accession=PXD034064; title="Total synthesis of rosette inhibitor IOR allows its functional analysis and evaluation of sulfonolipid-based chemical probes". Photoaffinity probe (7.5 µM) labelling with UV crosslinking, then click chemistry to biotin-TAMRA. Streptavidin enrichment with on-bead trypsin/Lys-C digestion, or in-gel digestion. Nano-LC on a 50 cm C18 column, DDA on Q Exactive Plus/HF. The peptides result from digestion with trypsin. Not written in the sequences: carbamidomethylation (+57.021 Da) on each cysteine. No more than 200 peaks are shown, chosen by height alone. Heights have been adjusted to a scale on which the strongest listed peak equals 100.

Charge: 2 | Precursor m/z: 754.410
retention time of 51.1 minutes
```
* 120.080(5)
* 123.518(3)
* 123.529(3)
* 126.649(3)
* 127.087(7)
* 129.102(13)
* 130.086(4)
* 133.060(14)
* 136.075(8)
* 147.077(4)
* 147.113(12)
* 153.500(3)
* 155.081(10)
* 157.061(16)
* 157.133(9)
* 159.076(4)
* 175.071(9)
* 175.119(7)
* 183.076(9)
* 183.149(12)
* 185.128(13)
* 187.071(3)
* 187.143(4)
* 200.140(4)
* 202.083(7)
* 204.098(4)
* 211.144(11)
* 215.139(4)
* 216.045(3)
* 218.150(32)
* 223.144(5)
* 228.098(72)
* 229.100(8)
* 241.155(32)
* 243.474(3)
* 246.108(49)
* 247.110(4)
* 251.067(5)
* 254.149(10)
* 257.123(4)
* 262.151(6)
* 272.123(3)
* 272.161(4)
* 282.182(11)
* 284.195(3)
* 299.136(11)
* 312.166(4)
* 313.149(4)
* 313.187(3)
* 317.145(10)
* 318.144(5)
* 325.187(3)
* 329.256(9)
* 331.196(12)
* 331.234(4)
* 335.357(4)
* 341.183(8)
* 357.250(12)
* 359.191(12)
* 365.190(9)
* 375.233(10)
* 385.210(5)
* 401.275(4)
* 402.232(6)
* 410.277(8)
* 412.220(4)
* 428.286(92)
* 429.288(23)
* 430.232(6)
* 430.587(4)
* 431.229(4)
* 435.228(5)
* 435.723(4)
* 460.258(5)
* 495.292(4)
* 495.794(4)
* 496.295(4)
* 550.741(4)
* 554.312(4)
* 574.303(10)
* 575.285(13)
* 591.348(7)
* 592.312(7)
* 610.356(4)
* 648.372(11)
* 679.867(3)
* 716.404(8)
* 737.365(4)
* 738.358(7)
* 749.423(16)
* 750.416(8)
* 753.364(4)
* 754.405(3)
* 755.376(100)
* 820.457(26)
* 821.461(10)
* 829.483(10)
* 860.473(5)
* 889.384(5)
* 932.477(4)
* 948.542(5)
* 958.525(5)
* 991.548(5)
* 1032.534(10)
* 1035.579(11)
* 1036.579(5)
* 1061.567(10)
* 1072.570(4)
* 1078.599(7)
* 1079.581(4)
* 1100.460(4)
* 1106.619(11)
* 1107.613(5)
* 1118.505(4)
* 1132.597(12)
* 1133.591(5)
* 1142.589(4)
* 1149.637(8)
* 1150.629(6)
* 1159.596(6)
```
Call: SSALASK[+43.0058]ATGYPIAK, strong
PTMs: carbamylation on K7
Elemental formula: C66H110N18O22
Theoretical neutral mass: 1506.8042 Da
Explained intensity: 52%
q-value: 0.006
Fragment assignments: [(129.102, "y1-H2O+"), (130.086, "y1-NH3+"), (136.075, "immonium Y"), (147.077, "a2+"), (147.113, "y1+"), (157.061, "b2-H2O+"), (157.133, "internal AL-CO"), (159.076, "internal SA"), (175.071, "b2+"), (183.149, "internal PI-CO"), (185.128, "internal AL"), (200.140, "y2-H2O+"), (211.144, "internal PI"), (218.150, "y2+"), (228.098, "b3-H2O+"), (229.100, "b3-H2O+ iso1"), (246.108, "b3+"), (247.110, "b3+ iso1"), (254.149, "internal SAL-H2O"), (272.161, "internal SAL"), (282.182, "internal PIA"), (318.144, "internal GYP"), (331.196, "a4+"), (331.234, "y3+"), (341.183, "b4-H2O+"), (359.191, "b4+"), (402.232, "a5+"), (410.277, "y4-H2O+"), (412.220, "b5-H2O+"), (428.286, "y4+"), (429.288, "y4+ iso1"), (430.232, "b5+"), (431.229, "internal GYPI"), (591.348, "y5+"), (648.372, "y6+"), (749.423, "y7+"), (754.405, "parent++"), (820.457, "y8+"), (821.461, "y8+ iso1"), (991.548, "y9+"), (1061.567, "y10-NH3+"), (1078.599, "y10+"), (1132.597, "y11-NH3+"), (1133.591, "y11-NH3+ iso1"), (1149.637, "y11+")]